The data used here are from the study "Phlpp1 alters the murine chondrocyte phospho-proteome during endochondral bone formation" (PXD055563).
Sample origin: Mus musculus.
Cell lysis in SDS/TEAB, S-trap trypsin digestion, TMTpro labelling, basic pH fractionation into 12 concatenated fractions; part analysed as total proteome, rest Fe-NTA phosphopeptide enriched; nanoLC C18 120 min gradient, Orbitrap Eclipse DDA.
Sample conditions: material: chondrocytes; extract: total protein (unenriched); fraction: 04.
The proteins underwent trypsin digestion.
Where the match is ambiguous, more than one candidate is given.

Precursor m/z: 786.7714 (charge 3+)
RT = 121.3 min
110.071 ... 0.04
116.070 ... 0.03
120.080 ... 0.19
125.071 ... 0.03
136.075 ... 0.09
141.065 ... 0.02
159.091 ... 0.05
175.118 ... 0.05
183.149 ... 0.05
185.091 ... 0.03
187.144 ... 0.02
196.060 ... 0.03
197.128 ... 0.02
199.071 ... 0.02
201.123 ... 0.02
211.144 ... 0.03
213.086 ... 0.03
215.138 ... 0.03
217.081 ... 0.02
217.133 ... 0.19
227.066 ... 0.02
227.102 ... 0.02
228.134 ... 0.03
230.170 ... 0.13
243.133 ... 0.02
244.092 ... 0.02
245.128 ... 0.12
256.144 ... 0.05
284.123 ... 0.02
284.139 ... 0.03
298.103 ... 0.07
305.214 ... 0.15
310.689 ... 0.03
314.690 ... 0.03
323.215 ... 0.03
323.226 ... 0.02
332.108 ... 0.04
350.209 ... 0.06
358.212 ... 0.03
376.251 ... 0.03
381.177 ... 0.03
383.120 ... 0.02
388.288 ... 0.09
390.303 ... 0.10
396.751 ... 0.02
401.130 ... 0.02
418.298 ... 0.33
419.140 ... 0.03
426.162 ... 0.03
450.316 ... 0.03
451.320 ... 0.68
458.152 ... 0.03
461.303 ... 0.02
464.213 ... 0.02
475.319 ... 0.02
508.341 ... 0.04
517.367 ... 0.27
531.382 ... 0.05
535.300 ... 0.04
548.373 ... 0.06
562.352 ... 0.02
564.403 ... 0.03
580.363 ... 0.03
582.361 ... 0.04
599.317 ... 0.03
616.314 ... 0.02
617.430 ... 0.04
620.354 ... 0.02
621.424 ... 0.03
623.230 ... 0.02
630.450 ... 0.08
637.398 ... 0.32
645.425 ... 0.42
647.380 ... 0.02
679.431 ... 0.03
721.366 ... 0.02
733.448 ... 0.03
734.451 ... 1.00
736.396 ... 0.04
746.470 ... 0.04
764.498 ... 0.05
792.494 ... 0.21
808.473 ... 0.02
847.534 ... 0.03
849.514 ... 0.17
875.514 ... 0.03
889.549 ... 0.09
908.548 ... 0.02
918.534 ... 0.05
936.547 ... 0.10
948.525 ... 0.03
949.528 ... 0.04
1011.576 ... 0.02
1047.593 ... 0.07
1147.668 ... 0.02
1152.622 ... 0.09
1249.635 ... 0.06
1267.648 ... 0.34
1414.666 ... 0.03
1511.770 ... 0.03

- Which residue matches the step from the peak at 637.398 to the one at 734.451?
  The difference is 97.053, which corresponds to proline (P), residue mass 97.053.

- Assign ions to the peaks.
  120.080 = imm. F, 159.091 = imm. W, 183.149 = int LP-CO, 185.091 = int DP-CO, 199.071 = int TD-H2O, 211.144 = int LP, 213.086 = int DP, 217.081 = int TD, 217.133 = int PF-CO, 228.134 = int VQ, 245.128 = int PF, 256.144 = int PW-CO, 284.139 = int PW, 305.214 = tag ion, 310.689 = y2-NH3++, 332.108 = int TDD, 358.212 = int PFL, 390.303 = a1, 418.298 = b1, 419.140 = int STDD, 451.320 = y1, 517.367 = b2, 617.430 = a3, 637.398 = y2, 645.425 = b3, 734.451 = y3, 764.498 = a4, 792.494 = b4, 847.534 = y4, 849.514 = b5, 908.548 = a6, 918.534 = b6-H2O, 936.547 = b6, 1152.622 = b8, 1249.635 = b9-H2O, 1267.648 = b9, 1511.770 = b11

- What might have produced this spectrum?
  1. [TMTpro]-IVQFGSTDDPFLPWK[TMTpro] (confidence 99%)

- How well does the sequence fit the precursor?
  m/z (calc) = 786.7712; error = +0.3 ppm.

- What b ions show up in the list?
  b1, b2, b3, b4, b5, b6, b8, b9 and b11.